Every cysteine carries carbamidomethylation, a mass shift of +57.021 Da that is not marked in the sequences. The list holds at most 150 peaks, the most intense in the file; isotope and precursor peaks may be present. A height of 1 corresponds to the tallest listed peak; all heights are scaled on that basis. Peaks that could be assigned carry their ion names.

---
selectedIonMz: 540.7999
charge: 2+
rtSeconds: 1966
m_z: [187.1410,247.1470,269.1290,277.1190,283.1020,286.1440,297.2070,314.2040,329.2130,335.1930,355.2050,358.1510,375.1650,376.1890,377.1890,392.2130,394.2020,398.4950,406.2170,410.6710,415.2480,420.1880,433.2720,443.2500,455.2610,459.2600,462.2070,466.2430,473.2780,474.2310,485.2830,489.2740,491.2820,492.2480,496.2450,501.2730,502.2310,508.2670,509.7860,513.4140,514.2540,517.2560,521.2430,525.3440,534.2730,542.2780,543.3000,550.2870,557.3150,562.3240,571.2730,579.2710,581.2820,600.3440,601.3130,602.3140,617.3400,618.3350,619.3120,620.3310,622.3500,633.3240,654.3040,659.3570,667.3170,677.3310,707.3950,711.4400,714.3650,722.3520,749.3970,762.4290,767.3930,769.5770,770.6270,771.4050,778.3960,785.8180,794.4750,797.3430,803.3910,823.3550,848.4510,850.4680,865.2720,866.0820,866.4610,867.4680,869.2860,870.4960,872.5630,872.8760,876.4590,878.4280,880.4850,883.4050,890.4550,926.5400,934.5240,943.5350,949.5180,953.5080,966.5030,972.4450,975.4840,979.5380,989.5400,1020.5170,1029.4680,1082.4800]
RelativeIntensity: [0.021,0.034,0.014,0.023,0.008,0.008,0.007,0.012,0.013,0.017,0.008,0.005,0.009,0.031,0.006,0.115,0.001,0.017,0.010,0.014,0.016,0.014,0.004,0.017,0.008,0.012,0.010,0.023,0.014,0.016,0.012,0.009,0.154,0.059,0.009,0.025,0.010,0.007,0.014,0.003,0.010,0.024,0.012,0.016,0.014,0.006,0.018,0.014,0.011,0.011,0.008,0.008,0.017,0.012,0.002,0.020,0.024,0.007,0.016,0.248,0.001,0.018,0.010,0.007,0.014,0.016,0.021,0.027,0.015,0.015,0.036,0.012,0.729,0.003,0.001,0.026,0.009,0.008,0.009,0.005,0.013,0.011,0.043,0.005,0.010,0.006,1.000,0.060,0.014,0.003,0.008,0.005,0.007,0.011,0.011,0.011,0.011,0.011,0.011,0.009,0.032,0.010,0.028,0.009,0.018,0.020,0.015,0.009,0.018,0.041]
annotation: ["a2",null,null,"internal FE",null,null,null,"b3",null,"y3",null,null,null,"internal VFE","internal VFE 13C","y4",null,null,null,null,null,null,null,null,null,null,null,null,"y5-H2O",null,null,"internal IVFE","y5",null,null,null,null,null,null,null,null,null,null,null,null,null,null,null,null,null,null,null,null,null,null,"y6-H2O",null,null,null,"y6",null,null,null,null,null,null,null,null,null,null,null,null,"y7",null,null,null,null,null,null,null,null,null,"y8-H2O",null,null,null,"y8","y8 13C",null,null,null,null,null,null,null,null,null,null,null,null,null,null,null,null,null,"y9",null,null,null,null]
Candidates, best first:
1. TIVFEVGSTK: secure
Modified residues: none | Molecular formula: C49H81N11O16 | Error: -1.0 ppm | Share of listed intensity explained: 67% | Bond coverage: 7 of 9 | Stretches of unproven order: S8-K10

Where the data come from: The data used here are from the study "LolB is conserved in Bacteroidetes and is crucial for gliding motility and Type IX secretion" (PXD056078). Taxonomy: Flavobacterium johnsoniae. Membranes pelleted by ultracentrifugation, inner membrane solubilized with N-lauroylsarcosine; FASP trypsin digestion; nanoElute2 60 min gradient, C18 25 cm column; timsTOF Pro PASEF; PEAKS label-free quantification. Protein cleavage by trypsin. The measurements were made on timsTOF Pro.